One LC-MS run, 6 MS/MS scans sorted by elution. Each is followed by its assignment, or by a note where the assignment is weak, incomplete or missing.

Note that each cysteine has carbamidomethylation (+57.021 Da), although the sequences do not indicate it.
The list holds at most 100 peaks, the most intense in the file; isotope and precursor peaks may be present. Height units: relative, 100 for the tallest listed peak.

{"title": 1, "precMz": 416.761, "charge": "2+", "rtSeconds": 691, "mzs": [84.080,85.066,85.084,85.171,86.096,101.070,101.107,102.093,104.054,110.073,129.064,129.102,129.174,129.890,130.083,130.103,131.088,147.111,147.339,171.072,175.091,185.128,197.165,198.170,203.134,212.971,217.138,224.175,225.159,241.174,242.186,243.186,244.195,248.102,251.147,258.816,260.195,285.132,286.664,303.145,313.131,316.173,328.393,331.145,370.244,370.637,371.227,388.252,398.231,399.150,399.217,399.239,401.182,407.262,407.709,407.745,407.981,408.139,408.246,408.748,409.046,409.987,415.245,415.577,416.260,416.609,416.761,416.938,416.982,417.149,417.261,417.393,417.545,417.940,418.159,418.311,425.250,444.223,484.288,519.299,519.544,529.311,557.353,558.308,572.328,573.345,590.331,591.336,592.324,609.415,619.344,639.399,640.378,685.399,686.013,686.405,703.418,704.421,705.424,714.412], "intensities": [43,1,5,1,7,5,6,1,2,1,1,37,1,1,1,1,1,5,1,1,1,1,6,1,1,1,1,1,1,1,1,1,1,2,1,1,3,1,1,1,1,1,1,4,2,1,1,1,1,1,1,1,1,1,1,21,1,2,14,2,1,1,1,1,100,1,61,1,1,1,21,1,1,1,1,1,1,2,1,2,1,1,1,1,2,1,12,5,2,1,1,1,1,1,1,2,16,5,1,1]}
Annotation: none
Best candidate: unassigned

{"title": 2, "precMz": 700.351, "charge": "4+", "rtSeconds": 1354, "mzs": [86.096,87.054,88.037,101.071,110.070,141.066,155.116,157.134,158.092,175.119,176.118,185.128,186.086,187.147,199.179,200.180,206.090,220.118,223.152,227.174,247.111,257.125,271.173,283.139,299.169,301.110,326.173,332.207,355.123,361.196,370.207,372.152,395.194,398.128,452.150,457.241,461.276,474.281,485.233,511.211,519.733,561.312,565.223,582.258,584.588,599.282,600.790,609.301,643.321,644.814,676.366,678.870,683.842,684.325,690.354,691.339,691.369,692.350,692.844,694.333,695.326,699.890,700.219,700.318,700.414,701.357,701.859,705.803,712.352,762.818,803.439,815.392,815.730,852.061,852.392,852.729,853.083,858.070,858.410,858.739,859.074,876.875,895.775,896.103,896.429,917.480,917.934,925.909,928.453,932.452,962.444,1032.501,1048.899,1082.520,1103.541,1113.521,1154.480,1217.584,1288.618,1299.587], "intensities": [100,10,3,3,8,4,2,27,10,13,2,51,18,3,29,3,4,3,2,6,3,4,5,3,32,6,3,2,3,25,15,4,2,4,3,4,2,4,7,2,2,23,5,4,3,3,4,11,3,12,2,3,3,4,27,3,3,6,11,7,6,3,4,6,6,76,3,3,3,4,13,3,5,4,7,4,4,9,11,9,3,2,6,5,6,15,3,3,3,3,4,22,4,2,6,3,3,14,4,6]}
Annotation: none
Best candidate: unidentified

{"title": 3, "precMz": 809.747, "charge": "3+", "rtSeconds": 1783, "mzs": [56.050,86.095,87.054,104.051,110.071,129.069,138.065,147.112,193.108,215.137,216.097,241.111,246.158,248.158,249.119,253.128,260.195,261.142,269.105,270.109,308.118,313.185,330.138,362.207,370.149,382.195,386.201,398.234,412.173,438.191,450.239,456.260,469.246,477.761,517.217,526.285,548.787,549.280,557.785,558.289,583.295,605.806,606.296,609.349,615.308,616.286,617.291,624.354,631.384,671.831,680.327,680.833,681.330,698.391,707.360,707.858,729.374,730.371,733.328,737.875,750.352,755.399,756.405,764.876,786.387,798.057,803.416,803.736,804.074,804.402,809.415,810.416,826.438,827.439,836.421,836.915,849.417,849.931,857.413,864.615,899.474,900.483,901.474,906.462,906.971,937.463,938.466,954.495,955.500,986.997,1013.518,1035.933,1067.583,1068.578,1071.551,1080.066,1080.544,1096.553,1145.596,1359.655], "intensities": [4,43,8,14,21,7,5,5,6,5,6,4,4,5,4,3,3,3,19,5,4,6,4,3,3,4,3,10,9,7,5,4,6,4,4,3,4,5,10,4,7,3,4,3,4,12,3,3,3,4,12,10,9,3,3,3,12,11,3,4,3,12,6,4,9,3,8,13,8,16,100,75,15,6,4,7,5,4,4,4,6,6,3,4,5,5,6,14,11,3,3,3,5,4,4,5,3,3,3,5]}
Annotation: [(147.112, "y1 +K"), (248.158, "y2 +T"), (193.108, "y3^2 +H"), (456.260, "y4 +A"), (698.391, "y6 +LE"), (755.399, "y7 +G"), (826.438, "y8 +A"), (954.495, "y9 +Q"), (477.761, "y9^2"), (1067.583, "y10 +I"), (707.360, "y13^2 +TNM"), (849.417, "y16^2 +GIN"), (269.105, "b2 +HM"), (370.149, "b3 +T"), (517.217, "b4 +F"), (616.286, "b5 +V"), (729.374, "b6 +I"), (786.387, "b7 +G"), (899.474, "b8 +I"), (450.239, "b8^2"), (1013.518, "b9 +N"), (557.785, "b10^2 +T"), (1359.655, "b12 +NM"), (680.327, "b12^2"), (836.421, "b15^2 +IQA"), (937.463, "y9-NH3"), (469.246, "y9-NH3^2"), (1096.553, "b10-H2O"), (548.787, "b10-H2O^2"), (549.280, "b10-NH3^2"), (605.806, "b11-H2O^2"), (606.296, "b11-NH3^2"), (671.831, "b12-NH3^2"), (241.111, "a2"), (803.416, "p-H2O^3"), (803.736, "p-NH3^3"), (809.415, "p^3"), (216.097, "internal-NT"), (313.185, "internal-IQA"), (330.138, "internal-NTN"), (386.201, "internal-GINT"), (398.234, "internal-IGIN"), (86.095, "imm(L/I)"), (87.054, "imm(N)"), (104.051, "imm(M)"), (110.071, "imm(H)"), (270.109, "b2 M+1"), (558.289, "b10^2 M+1"), (617.291, "b5 M+1"), (680.833, "b12^2 M+1"), (681.330, "b12^2 M+2"), (707.858, "y13^2 M+1"), (730.371, "b6 M+1"), (756.405, "y7 M+1"), (804.074, "p-NH3^3 M+1"), (804.402, "p-NH3^3 M+2"), (827.439, "y8 M+1"), (900.483, "b8 M+1"), (938.466, "y9-NH3 M+1"), (955.500, "y9 M+1"), (1068.578, "y10 M+1")]
Best candidate: HMTFVIGINTNMIQAGLEAHTK isolated at M+1 (prob. 0.90)
Mods: none; Backbone bonds with an ion: 18 of 21; Order not shown by the fragments: H1-M2, N11-M12, L17-E18

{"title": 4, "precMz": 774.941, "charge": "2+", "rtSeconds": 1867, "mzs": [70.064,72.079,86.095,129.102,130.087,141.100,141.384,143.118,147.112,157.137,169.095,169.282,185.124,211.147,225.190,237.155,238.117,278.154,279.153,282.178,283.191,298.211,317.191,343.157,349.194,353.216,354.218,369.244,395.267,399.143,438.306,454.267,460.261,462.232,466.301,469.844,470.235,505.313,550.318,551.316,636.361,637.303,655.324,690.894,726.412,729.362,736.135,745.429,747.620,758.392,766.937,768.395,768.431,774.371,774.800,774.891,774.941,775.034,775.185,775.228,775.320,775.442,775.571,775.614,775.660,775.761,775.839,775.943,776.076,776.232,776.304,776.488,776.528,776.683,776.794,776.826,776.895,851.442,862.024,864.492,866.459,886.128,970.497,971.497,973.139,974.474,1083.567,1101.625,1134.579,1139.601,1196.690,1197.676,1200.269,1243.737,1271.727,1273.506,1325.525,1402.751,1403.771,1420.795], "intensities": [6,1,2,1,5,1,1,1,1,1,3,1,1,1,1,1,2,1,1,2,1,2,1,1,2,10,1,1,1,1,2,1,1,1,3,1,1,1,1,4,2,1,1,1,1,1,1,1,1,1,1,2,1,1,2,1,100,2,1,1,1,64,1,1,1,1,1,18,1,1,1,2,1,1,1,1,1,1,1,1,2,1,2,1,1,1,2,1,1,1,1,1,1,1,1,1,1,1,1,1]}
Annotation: none
Best candidate: no reliable match

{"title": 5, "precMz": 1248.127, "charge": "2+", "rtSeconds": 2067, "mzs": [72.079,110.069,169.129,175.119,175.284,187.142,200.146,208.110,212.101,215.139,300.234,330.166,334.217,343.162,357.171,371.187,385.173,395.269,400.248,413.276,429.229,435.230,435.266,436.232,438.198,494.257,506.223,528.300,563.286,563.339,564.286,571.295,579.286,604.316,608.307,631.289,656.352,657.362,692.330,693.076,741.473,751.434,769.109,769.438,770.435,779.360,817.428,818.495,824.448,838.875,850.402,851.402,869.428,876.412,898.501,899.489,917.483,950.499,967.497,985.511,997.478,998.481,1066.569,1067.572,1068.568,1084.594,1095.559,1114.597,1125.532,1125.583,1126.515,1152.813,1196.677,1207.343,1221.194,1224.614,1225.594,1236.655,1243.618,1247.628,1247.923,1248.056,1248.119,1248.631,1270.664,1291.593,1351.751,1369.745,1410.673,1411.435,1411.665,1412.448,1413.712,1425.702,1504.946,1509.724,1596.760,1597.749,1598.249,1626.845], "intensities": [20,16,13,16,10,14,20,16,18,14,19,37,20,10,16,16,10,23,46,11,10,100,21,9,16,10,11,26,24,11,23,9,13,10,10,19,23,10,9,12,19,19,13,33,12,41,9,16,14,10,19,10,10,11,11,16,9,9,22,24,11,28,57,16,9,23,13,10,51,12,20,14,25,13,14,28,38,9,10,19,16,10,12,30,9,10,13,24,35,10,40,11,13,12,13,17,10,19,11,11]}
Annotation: [(175.119, "y1 +R"), (435.230, "y3 +PY"), (563.286, "y4 +Q"), (692.330, "y5 +E"), (779.360, "y6 +S"), (850.402, "y7 +A"), (997.478, "y8 +F"), (1125.532, "y9 +Q"), (1224.614, "y10 +V"), (1410.673, "y11 +W"), (1509.724, "y12 +V"), (1596.760, "y13 +S"), (413.276, "b4"), (528.300, "b5 +D"), (656.352, "b6 +Q"), (769.438, "b7 +I"), (898.501, "b8 +E"), (985.511, "b9 +S"), (1084.594, "b10 +V"), (1270.664, "b11 +W"), (1369.745, "b12 +V"), (395.269, "b4-H2O"), (751.434, "b7-H2O"), (967.497, "b9-H2O"), (1066.569, "b10-H2O"), (1351.751, "b12-H2O"), (1626.845, "b14-H2O"), (1247.628, "p^2"), (187.142, "internal-TL-CO"), (215.139, "internal-TL"), (330.166, "internal-TLD"), (429.229, "internal-VTLD"), (72.079, "imm(V)"), (436.232, "y3 M+1"), (564.286, "y4 M+1"), (770.435, "b7 M+1"), (851.402, "y7 M+1"), (998.481, "y8 M+1"), (1067.572, "b10-H2O M+1"), (1068.568, "b10-H2O M+2"), (1248.119, "p^2 M+1"), (1248.631, "p^2 M+2"), (1411.665, "y11 M+1")]
Best candidate: VVTLDQIESVWVQFASEQPYR isolated at M+1 (prob. 0.55); VVTLDQIESVWVQ(deam)FASEQPYR (prob. 0.35)
The extra dalton could be deamidation or an isotope peak.

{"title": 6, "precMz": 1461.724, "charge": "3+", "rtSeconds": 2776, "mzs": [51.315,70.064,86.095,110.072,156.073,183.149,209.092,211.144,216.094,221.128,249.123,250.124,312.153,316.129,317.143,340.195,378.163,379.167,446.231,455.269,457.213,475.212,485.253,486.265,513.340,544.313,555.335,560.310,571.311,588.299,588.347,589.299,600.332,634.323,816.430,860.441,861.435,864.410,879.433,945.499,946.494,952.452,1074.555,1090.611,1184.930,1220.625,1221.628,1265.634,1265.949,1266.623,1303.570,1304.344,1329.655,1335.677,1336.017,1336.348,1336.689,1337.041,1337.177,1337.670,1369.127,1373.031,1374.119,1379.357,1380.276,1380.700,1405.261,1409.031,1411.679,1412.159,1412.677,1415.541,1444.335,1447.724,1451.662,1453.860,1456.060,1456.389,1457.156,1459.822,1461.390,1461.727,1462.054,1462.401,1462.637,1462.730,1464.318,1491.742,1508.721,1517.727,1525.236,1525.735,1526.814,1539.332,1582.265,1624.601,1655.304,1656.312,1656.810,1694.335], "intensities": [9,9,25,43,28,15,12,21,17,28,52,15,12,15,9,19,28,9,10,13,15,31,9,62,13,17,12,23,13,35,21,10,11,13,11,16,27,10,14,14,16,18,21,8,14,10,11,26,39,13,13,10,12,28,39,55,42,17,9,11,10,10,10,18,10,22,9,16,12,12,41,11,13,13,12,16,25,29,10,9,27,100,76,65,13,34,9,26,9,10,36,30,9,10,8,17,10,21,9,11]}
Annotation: [(544.313, "y4"), (860.441, "y7 +GMQ"), (1411.679, "y24^2"), (1525.236, "y26^2 +NL"), (1655.304, "y28^2 +FI"), (249.123, "b2 +TF"), (378.163, "b3 +E"), (475.212, "b4 +P"), (588.299, "b5 +L"), (945.499, "b8 +PFL"), (1074.555, "b9 +Q(deam)"), (1221.628, "b10 +F"), (952.452, "y16-H2O^2"), (457.213, "b4-H2O"), (221.128, "a2"), (1456.060, "p-NH3^3"), (1461.727, "p^3"), (634.323, "internal-PFLQ(deam)F"), (70.064, "imm(P)"), (86.095, "imm(L/I)"), (110.072, "imm(H)"), (250.124, "b2 M+1"), (379.167, "b3 M+1"), (589.299, "b5 M+1"), (946.494, "b8 M+1"), (1456.389, "p-NH3^3 M+1"), (1462.054, "p^3 M+1"), (1462.401, "p^3 M+2"), (1462.730, "p^3 M+3"), (1525.735, "y26^2 M+1")]
Best candidate: TFEPLPFLQ(deam)FINLGCNLLTELSFGTFQAWHGMQFLHK (prob. 0.45); TFEPLPFLQFINLGCNLLTELSFGTFQAWHGMQFLHK isolated at M+1 (prob. 0.35)
The extra dalton could be deamidation or an isotope peak.

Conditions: Digestion: trypsin. Fragmentation technique: CID.